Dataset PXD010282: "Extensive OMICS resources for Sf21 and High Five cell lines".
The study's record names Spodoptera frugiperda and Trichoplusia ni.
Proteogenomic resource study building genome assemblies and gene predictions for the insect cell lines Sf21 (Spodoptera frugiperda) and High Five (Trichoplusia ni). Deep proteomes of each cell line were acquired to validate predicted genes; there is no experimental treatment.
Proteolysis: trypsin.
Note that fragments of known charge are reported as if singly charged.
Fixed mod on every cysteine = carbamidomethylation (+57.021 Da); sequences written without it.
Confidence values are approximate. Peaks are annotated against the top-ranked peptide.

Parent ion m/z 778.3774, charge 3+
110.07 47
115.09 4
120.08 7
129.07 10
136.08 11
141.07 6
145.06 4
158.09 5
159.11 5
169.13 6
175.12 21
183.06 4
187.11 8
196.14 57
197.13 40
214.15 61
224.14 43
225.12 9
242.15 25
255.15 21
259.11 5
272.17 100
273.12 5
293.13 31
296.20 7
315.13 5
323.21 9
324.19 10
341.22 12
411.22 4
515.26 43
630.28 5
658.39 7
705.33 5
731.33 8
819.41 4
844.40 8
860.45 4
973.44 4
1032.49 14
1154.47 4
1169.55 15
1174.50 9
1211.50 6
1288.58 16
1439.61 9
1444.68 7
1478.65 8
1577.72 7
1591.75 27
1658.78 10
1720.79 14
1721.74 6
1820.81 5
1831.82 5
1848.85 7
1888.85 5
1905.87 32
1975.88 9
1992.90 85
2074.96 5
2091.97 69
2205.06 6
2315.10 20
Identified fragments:
  175.12 y1+ +R
  272.17 y2+ +P
  515.26 y4+ +NE
  630.28 y5+ +D
  731.33 y6+ +T
  1288.58 y10+
  1444.68 y11+ +R
  1591.75 y12+ +F
  1720.79 y13+ +E
  1848.85 y14+ +Q
  1905.87 y15+ +G
  1992.90 y16+ +S
  2091.97 y17+ +V
  2205.06 y18+ +L
  242.15 b2+ +QL
  341.22 b3+ +V
  158.09 y1-NH3+
  255.15 y2-NH3+
  1174.50 y9-NH3+
  1831.82 y14-NH3+
  1888.85 y15-NH3+
  1975.88 y16-NH3+
  2074.96 y17-NH3+
  224.14 b2-H2O+
  225.12 b2-NH3+
  323.21 b3-H2O+
  324.19 b3-NH3+
  411.22 b4-NH3+
  214.15 a2+
  145.06 internal SG
  159.11 internal VS-CO
  187.11 internal VS
  273.12 internal SGQ
  315.13 internal GQE
  120.08 immonium F
Rank 1: QLVSGQEFRPW[Dioxidation]ELTDNEPR
Conf.: 90%
Also possible: none close
PTMs: dioxidation on W11
Molecular formula: C101H153N29O35
Monoisotopic mass: 2332.1084 Da
Precursor error: +0.8 ppm
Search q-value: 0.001